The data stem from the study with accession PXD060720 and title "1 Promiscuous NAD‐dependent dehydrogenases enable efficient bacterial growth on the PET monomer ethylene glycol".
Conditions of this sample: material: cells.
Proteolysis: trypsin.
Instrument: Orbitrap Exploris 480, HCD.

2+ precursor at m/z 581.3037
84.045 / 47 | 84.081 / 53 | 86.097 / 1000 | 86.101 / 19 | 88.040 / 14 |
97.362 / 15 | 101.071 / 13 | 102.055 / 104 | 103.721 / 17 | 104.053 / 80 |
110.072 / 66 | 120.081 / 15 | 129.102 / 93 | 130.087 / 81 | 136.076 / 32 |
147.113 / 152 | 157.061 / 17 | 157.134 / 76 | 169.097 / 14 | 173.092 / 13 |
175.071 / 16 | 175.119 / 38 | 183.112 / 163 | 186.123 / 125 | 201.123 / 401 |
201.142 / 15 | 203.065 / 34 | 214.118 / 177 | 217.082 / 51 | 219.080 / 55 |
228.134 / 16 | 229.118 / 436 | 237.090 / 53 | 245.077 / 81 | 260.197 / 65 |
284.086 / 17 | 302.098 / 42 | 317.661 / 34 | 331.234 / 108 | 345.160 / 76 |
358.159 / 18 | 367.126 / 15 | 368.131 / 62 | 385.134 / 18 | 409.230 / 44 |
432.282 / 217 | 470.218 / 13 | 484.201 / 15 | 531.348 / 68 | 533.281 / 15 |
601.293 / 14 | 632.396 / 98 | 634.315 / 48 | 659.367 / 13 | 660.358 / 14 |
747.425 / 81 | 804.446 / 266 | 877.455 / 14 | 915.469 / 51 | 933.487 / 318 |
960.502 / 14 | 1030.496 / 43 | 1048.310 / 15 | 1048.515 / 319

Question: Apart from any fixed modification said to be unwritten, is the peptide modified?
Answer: No, nothing to report.

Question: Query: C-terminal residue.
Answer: K = lysine.

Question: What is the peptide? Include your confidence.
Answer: LDEGDTVTALK, probability 0.99

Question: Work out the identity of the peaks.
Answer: immonium E-H2O = 84.045; immonium K-NH3 = 84.081; immonium L/I = 86.097; immonium D = 88.040; immonium E = 102.055; y1-H2O = 129.102; y1-NH3 = 130.087; y1 = 147.113; internal TA = 173.092; a2 = 201.123; internal DT = 217.082; b2 = 229.118; internal DE = 245.077; y2 = 260.197; internal DEG-H2O = 284.086; internal DEG = 302.098; y3 = 331.234; b3 = 358.159; y4 = 432.282; y5 = 531.348; y6 = 632.396; y7 = 747.425; y8 = 804.446; y9-H2O = 915.469; y9 = 933.487; y10-H2O = 1030.496; y10 = 1048.515